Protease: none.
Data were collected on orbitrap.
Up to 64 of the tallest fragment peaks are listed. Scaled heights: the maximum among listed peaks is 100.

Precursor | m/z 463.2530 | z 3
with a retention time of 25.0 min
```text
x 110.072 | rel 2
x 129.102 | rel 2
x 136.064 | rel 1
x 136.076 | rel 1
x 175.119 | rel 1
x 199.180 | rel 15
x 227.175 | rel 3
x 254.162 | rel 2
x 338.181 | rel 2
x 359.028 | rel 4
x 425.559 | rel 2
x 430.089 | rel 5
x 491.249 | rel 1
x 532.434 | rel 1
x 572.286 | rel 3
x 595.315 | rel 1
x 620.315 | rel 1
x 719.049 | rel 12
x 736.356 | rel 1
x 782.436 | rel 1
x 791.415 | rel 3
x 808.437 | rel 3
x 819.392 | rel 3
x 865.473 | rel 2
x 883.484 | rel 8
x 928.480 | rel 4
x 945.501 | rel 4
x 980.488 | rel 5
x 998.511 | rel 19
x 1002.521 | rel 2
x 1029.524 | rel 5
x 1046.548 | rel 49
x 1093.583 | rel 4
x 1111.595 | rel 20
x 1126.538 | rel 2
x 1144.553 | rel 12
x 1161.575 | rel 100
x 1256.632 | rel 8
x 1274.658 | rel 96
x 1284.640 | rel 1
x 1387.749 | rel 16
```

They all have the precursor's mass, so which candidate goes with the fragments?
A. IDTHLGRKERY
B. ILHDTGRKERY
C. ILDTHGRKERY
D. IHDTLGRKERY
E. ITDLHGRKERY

Candidate C, ILDTHGRKERY. The counts of b and y ions that match are 4 for A, 6 for B, 8 for C, 4 for D and 5 for E.

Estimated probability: 0.99
Interpreted peaks: {"1161.58": "y9", "1274.66": "y10", "1046.55": "y8", "1387.75": "parent", "199.18": "a2", "1144.55": "y9-NH3", "1029.52": "y8-NH3", "945.50": "y7", "928.48": "y7-NH3", "572.29": "y9-H2O++", "808.44": "y6", "791.42": "y6-NH3", "227.18": "b2", "338.18": "y2", "110.07": "imm. H", "425.56": "y10+++", "136.08": "imm. Y", "595.32": "y4"}